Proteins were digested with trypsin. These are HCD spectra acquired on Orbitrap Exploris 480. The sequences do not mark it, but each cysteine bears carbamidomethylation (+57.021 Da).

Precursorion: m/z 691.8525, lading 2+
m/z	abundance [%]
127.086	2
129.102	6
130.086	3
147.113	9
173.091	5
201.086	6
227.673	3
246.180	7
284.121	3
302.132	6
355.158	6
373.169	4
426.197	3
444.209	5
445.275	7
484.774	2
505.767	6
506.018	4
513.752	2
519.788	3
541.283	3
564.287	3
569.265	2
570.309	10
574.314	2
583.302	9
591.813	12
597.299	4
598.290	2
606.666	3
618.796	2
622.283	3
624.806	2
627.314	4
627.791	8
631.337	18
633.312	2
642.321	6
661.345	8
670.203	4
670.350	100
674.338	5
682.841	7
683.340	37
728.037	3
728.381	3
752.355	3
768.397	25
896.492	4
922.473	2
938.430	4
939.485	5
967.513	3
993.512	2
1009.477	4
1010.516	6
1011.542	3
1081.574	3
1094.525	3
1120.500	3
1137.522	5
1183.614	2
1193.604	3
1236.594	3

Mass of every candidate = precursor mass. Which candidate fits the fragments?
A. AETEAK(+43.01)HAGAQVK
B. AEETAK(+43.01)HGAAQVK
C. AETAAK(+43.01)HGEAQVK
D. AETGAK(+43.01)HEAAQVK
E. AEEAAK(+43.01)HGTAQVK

(C)
Compare the matched b and y ions: 14 for A, 11 for B, 22 for C, 14 for D and 11 for E.

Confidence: 0.90
Peak labels: y1-H2O = 129.102, y1-NH3 = 130.086, y1 = 147.113, a2 = 173.091, b2 = 201.086, y2 = 246.180, b3-H2O = 284.121, b3 = 302.132, b4-H2O = 355.158, b4 = 373.169, b5-H2O = 426.197, b5 = 444.209, y4 = 445.275, y9^2 = 505.767, y10^2 = 541.283, b11^2 = 569.265, y5 = 574.314, y11-NH3^2 = 583.302, y11^2 = 591.813, b6-H2O = 597.299, b6-NH3 = 598.290, b12^2 = 618.796, y6 = 631.337, parent-H2O^2 = 682.841, parent-NH3^2 = 683.340, b7 = 752.355, y7 = 768.397, y8-NH3 = 922.473, b9 = 938.430, y8 = 939.485, y9-NH3 = 993.512, b10 = 1009.477, y9 = 1010.516, y10 = 1081.574, b11-NH3 = 1120.500, b11 = 1137.522, b12 = 1236.594